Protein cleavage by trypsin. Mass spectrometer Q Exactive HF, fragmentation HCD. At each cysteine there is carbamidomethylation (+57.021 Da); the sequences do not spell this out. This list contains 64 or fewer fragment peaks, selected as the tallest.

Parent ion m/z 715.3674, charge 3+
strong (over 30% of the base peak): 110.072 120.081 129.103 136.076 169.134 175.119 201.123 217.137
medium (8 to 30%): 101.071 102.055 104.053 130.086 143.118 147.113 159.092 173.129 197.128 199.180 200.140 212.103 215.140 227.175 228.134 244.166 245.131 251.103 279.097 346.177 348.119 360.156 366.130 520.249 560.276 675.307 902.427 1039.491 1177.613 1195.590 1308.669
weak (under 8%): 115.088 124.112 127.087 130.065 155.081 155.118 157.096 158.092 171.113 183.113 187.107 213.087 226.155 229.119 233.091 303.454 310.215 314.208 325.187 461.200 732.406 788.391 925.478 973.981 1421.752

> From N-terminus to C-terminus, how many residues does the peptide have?
A total of 18 residues.

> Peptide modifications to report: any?
The answer is no.

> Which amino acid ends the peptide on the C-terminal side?
The residue is arginine (R).

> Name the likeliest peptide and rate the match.
IMDYSLLLGVHNIDQQER (very high)

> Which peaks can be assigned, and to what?
175.119 = y1, 560.276 = y4, 675.307 = y5, 788.391 = y6, 902.427 = y7, 1039.491 = y8, 520.249 = y8^2+, 1195.590 = y10, 1308.669 = y11, 1421.752 = y12, 245.131 = b2, 360.156 = b3, 158.092 = y1-NH3, 217.137 = a2, 129.103 = int. GV-CO, 143.118 = int. LG-CO, 157.096 = int. GV, 171.113 = int. LG, 173.129 = int. SL-CO, 183.113 = int. SL-H2O, 199.180 = int. LL-CO, 200.140 = int. NI-CO, 201.123 = int. SL, 227.175 = int. LL, 228.134 = int. NI, 229.119 = int. ID, 233.091 = int. YS-H2O, 251.103 = int. YS, 279.097 = int. DY, 314.208 = int. SLL, 348.119 = int. DYS-H2O, 366.130 = int. DYS, 101.071 = Imm-Q, 102.055 = Imm-E, 104.053 = Imm-M, 110.072 = Imm-H, 136.076 = Imm-Y